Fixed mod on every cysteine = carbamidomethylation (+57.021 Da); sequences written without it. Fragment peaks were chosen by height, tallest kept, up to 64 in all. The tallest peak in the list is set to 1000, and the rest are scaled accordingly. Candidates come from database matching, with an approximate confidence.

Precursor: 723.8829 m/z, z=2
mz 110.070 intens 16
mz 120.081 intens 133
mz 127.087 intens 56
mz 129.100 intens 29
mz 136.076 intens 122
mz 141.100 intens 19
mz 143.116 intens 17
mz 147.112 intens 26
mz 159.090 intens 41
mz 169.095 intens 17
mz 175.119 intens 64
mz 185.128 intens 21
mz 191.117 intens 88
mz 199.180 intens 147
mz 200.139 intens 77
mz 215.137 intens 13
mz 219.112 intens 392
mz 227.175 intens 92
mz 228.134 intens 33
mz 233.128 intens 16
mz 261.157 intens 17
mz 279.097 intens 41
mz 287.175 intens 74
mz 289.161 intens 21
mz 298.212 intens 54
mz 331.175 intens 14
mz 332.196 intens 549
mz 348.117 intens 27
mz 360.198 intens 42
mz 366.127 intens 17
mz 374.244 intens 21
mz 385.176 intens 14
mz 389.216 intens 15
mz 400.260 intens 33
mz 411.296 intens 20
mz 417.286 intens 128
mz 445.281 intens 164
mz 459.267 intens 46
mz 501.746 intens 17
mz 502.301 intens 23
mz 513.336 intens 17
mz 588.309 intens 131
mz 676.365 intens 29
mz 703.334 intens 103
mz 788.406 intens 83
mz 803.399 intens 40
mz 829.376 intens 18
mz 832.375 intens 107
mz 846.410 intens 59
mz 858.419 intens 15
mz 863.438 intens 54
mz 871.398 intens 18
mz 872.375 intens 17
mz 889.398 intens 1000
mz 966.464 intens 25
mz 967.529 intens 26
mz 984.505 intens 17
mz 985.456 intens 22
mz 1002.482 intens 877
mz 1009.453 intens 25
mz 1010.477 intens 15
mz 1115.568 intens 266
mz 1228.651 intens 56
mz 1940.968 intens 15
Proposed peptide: FALILGEDEVANR (prob. 0.99)
Modifications: none; Calculated mass: 1445.7514 Da; Mass error: -0.1 ppm; Explained intensity: 79%; Bond coverage: 11 of 12; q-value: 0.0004; Protein: Histidine--tRNA ligase (hisS, Q9HXJ5); Location: 385-397; Order not shown by the fragments: F1-A2
Peaks accounted for: Imm-F (120.081); y1 (175.119); int. AL (185.128); a2 (191.117); int. LI-CO (199.180); b2 (219.112); int. LI (227.175); y2 (289.161); int. ALI (298.212); b3 (332.196); y3 (360.198); int. ALIL (411.296); a4 (417.286); b4 (445.281); y4 (459.267); y9++ (501.746); y5 (588.309); y6 (703.334); y7 (832.375); y8-NH3 (872.375); y8 (889.398); y9-NH3 (985.456); y9 (1002.482); y10 (1115.568); y11 (1228.651)

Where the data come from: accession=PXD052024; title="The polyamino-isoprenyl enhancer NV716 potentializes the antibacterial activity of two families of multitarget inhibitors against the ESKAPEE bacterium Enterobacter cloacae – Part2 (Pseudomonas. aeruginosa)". Source organism: Pseudomonas aeruginosa BWHPSA046. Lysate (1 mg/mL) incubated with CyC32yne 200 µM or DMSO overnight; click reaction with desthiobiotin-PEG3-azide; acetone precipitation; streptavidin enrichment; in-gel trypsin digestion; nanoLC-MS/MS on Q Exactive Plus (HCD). Experimental condition: strain: PAO1; material: total cell lysate; extract: streptavidin enrichment of desthiobiotin-clicked proteins. Enzyme used for proteolysis: trypsin. Which instrument? Q Exactive Plus. Fragment peaks have been charge-reduced to 1+ wherever their charge could be determined.